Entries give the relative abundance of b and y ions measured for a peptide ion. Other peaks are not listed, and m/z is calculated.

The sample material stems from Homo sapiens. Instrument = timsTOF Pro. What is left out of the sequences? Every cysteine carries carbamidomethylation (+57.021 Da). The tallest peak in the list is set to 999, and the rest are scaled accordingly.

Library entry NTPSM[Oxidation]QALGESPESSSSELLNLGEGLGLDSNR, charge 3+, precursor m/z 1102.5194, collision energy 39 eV
"491.2209","410" y4
"604.3049","719" y5
"675.2767","509" b6
"746.3138","260" b7
"831.4319","999" y8
"859.3978","669" b8
"916.4193","749" b9
"930.9685","619" y18++
"974.4846","509" y19++
"1017.4960","679" y10
"1045.4619","739" b10
"1132.4939","290" b11
"1195.5696","629" y23++

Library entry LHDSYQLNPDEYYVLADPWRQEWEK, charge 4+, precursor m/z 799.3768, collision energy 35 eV
"251.1503","491" b2
"366.1772","186" b3
"453.2092","694" b4
"531.2618","821" y7++
"579.7881","694" y8++
"591.2773","559" y4
"616.2725","220" b5
"672.8202","372" y10++
"744.3311","398" b6
"778.8964","804" y12++
"857.4152","999" b7
"875.4370","533" y6
"941.9598","711" y14++
"1006.4811","567" y15++
"1067.4918","500" b18++
"1112.5209","466" y17++
"1158.5691","542" y8
"1169.5424","686" y18++
"1312.5804","601" b11
"1344.6332","203" y10

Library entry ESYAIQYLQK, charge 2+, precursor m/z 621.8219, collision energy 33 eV
"275.1714","504" y2
"380.1452","351" b3
"388.2554","120" y3
"451.1823","279" b4
"551.3188","648" y4
"564.2664","346" b5
"679.3774","999" y5
"792.4614","519" y6
"855.3883","259" b7
"863.4985","817" y7

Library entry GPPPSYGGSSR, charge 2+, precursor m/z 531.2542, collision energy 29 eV
"406.2045","391" y4
"436.2191","304" b5
"463.2259","526" y5
"626.2892","374" y6
"713.3213","164" y7
"713.3253","461" b8
"810.3741","999" y8
"907.4268","993" y9

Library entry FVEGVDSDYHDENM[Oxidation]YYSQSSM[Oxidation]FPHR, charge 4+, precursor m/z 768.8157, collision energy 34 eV
"312.1779","422" y2
"376.1867","603" b3
"409.2306","650" y3
"433.2082","999" b4
"439.2029","456" y7++
"503.2322","691" y8++
"532.2766","483" b5
"556.2991","362" y4
"628.2798","570" y10++
"703.3345","503" y5
"790.3665","597" y6
"827.8199","483" b14++
"849.3625","523" b8
"877.3985","577" y7
"1005.4571","309" y8
"1030.9149","711" y16++
"1092.4891","74" y9

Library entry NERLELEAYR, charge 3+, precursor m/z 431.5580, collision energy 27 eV
"338.1823","401" y2
"400.1939","780" b3
"409.2194","928" y3
"513.2780","401" b4
"525.2905","357" y8++
"538.2620","999" y4
"589.8118","348" y9++
"642.3206","794" b5
"651.3461","326" y5
"755.4046","223" b6
"780.3887","290" y6
"884.4472","156" b7
"893.4727","357" y7

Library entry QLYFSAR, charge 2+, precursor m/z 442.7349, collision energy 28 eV
"242.1499","50" b2
"246.1561","287" y2
"333.1881","294" y3
"405.2133","189" b3
"480.2565","736" y4
"643.3198","999" y5
"710.3508","76" b6
"756.4039","181" y6

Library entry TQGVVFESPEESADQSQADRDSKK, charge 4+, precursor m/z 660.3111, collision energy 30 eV
"386.2034","396" b4
"485.2718","208" b5
"639.3077","282" y11++
"674.8262","623" y12++
"761.3828","684" b7
"782.8635","442" y14++
"847.3848","999" y15++
"895.9112","972" y16++
"939.4272","510" y17++

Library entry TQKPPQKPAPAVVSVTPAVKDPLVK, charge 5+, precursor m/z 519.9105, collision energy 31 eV
"286.1761","228" y5++
"359.2653","673" y3
"456.3181","752" y4
"571.3450","781" y5
"583.8608","999" y11++
"966.5983","455" y9

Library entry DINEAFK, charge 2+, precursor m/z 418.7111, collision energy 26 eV
"294.1812","425" y2
"343.1612","184" b3
"365.2183","276" y3
"494.2609","372" y4
"608.3038","999" y5
"721.3879","394" y6

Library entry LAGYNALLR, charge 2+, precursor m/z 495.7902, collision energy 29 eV
"288.2030","212" y2
"401.2871","332" y3
"472.3242","350" y4
"519.2562","293" b5
"586.3671","533" y5
"590.2933","240" b6
"749.4304","155" y6
"806.4519","999" y7
"877.4890","272" y8

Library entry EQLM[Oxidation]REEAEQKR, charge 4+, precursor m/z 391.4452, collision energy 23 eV
"303.2139","385" y2
"402.1895","999" b6++
"431.2725","557" y3
"445.2223","378" y7++
"502.2293","799" b8++
"523.2729","992" y8++
"560.3151","342" y4
"631.3522","457" y5
"760.3948","471" y6